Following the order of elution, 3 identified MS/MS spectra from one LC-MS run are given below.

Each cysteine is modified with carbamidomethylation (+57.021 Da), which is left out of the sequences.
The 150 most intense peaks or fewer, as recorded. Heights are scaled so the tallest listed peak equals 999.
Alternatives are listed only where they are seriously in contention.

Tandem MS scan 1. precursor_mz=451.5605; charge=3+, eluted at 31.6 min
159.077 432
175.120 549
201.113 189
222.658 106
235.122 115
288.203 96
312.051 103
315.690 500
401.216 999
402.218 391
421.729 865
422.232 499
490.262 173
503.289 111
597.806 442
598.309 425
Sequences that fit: {"SASQHPDADRLR": 0.99}
Precursor error: +0.3 ppm
Share of listed intensity explained: 70%
Backbone bonds with an ion: 7 of 11
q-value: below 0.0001
Protein match: Phenylalanine--tRNA ligase beta subunit (pheT, Q5LMS3)
Neutral mass: 1351.660 Da
Explained peaks: 421.73: y7 2+; 175.12: y1; 315.69: y5 2+; 422.23: y7 2+ iso1; 597.81: y10 2+; 159.08: b2; 598.31: y10 2+ iso1; 490.26: y8 2+; 235.12: internal-HP; 222.66: y3 2+; 288.20: y2

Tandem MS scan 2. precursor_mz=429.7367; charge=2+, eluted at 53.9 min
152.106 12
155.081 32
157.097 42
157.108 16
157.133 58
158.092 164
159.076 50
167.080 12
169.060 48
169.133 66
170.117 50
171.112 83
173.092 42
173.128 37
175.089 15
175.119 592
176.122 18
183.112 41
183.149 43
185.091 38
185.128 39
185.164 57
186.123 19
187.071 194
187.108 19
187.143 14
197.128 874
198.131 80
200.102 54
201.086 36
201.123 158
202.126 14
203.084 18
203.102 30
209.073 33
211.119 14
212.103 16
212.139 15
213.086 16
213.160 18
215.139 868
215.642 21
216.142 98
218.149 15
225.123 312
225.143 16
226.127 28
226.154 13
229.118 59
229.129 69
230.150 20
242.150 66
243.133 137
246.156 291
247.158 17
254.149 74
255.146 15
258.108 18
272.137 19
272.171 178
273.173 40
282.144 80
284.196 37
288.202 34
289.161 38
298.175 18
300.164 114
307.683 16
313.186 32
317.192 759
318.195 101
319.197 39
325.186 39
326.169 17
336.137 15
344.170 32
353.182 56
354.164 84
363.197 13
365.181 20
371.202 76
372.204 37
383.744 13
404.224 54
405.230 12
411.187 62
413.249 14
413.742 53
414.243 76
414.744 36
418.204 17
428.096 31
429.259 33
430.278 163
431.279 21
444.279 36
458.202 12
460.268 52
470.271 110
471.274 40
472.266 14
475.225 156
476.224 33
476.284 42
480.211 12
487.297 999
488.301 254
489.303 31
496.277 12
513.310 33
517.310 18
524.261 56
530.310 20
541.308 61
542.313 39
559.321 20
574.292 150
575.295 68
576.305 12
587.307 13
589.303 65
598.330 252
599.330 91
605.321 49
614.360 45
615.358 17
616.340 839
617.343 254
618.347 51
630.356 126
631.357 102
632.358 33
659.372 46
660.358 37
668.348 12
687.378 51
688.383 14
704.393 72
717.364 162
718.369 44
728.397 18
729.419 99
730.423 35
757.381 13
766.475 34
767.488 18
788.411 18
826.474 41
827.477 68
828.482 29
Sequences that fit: {"ELEGLAAR": 0.99}
Precursor error: -2.1 ppm
Share of listed intensity explained: 58%
Backbone bonds with an ion: 6 of 7
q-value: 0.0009
Protein match: Transcriptional regulator, GntR family (SPO1375, Q5LTN8)
Neutral mass: 857.459 Da
Explained peaks: 487.30: y5; 215.14: a2; 616.34: y6; 317.19: y3; 175.12: y1; 225.12: b2-H2O; 246.16: y2; 488.30: y5 iso1; 617.34: y6 iso1; 598.33: y6-H2O; 187.07: internal-EG; 158.09: y1-NH3; 243.13: b2; 300.16: y3-NH3; 470.27: y5-NH3; 318.20: y3 iso1; 729.42: y7; 216.14: a2 iso1; 599.33: y6-H2O iso1; 354.16: b3-H2O; 171.11: internal-GL; 229.13: y2-NH3; 242.15: internal-GLA; 411.19: b4-H2O; 157.13: internal-LA-CO; 618.35: y6 iso2; 159.08: internal-EG-CO; 169.06: internal-EG-H2O; 471.27: y5-NH3 iso1; 185.13: internal-LA; 319.20: y3 iso2; 730.42: y7 iso1; 313.19: internal-GLAA; 489.30: y5 iso2; 226.13: b2-H2O iso1; 176.12: y1 iso1; 247.16: y2 iso1; 157.11: y1-H2O; 413.25: y4-NH3

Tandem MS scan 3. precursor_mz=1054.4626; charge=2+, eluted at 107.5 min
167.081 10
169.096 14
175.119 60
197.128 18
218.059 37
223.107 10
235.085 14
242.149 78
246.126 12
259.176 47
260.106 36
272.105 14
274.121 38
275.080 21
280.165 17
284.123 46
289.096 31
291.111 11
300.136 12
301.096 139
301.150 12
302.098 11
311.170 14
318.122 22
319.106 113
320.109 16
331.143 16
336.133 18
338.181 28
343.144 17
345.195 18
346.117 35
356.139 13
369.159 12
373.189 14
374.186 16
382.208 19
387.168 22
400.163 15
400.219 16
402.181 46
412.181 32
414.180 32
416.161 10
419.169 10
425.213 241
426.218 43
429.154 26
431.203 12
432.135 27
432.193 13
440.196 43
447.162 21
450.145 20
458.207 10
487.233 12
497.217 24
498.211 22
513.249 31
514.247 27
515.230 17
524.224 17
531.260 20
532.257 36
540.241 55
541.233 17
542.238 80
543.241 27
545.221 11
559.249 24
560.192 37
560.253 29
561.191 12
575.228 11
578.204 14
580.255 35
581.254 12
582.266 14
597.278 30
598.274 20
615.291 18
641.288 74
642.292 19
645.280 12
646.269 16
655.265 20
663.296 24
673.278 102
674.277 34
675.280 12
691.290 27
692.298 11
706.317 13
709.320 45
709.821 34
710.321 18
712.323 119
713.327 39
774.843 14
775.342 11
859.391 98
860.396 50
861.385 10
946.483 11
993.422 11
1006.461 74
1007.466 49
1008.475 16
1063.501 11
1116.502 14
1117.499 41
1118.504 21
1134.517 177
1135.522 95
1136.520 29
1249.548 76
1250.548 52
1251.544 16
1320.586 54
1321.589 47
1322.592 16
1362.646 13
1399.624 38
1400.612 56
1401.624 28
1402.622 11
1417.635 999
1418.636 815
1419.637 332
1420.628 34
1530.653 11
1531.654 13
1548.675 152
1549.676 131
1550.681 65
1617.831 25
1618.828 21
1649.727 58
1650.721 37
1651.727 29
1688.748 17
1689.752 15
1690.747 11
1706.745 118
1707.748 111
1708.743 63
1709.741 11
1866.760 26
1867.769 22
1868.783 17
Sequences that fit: {"GALCGTMPADQFFATDSYR": 0.99}
Precursor error: -1.5 ppm
Share of listed intensity explained: 79%
Backbone bonds with an ion: 14 of 18
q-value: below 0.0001
Protein match: OmpA family protein (SPOA0004, Q5LLK5)
Neutral mass: 2106.911 Da
Explained peaks: 1417.64: y12; 1418.64: y12 iso1; 1419.64: y12 iso2; 425.21: y3; 1134.52: y9; 1548.68: y13; 301.10: internal-CGT-H2O; 1549.68: y13 iso1; 712.32: y6; 1706.75: y15; 319.11: internal-CGT; 1707.75: y15 iso1; 673.28: b7-H2O; 1135.52: y9 iso1; 542.24: b6-H2O; 242.15: b3; 1006.46: y8; 641.29: y5; 1550.68: y13 iso2; 1708.74: y15 iso2; 175.12: y1; 1649.73: y14; 1400.61: y12-NH3; 540.24: y4; 1320.59: y11; 1007.47: y8 iso1; 1321.59: y11 iso1; 284.12: internal-PAD; 402.18: b4; 709.32: y12 2+; 426.22: y3 iso1; 1117.50: y9-NH3; 713.33: y6 iso1; 274.12: internal-LC; 1399.62: y12-H2O; 218.06: internal-CG; 1650.72: y14 iso1; 532.26: a6; 1420.63: y12 iso3; 674.28: b7-H2O iso1; 709.82: y12 2+ iso1; 412.18: internal-PADQ; 1651.73: y14 iso2; 560.25: b6; 1136.52: y9 iso2; 1401.62: y12-NH3 iso1; 338.18: y2; 543.24: b6-H2O iso1; 691.29: b7; 1866.76: y16; 663.30: a7; 559.25: y9-NH3 2+; 1867.77: y16 iso1; 387.17: internal-GTMP; 1118.50: y9-NH3 iso1; 450.15: internal-CGTM; 642.29: y5 iso1; 710.32: y12 2+ iso2; 1868.78: y16 iso2; 1688.75: y15-H2O; 374.19: a4; 1008.48: y8 iso2; 1322.59: y11 iso2; 320.11: internal-CGT iso1; 331.14: internal-LCG; 1689.75: y15-H2O iso1; 1116.50: y9-H2O; 169.10: internal-PA; 774.84: y13 2+; 432.19: internal-LCGT; 706.32: internal-PADQFF; 1531.65: y13-NH3; 300.14: internal-MPA; 246.13: internal-LC-CO; 675.28: b7-H2O iso2; 1709.74: y15 iso3; 1690.75: y15-H2O iso2; 775.34: y13 2+ iso1; 302.10: internal-CGT-H2O iso1; 692.30: b7 iso1; 1530.65: y13-H2O; 1402.62: y12-NH3 iso2

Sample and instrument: The study's record names Alteromonas macleodii and Ruegeria pomeroyi DSS-3. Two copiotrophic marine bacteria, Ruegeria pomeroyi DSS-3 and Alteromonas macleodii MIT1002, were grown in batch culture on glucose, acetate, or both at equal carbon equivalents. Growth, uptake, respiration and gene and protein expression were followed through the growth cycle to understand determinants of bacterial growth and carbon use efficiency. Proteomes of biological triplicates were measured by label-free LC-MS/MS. The protease here was trypsin. Which instrument? Orbitrap Fusion.